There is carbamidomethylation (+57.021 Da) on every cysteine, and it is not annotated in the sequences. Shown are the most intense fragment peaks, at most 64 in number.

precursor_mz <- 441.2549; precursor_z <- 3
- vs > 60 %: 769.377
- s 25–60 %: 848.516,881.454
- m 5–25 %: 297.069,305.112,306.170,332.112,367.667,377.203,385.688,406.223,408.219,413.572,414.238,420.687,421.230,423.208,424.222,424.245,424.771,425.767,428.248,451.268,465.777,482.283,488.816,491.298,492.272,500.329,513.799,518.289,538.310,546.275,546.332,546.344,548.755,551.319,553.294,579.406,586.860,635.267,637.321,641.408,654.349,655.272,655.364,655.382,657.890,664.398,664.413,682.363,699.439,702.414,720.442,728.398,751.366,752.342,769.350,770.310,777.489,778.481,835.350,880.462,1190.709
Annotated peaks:
y7: 848.516
y4: 551.319
y6: 777.489
y9(2+): 546.332
y10-H2O(2+): 586.860
y10: 1190.709
y8(2+): 488.816
y7(2+): 424.771
y5: 664.398
Candidate peptides: {"MVDKAIIKFEK": "99%"}
Formula: C61H104N14O16S
Error: -3.5 ppm
Explained intensity: 19%
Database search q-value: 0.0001
Source protein: Glycosyl hydrolase (D1632_09990, A0A3M7LFC3)
Organism: Chryseobacterium nematophagum
Measured neutral mass: 1320.743 Da
Order not fixed by the main ion series: K8-K11

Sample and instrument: Sample organism: Chryseobacterium nematophagum. Sample details: material: culture supernatant (secreted proteins); time: overnight culture; extract: TCA precipitation. The proteins had been digested by trypsin. For these measurements the instrument was timsTOF HT.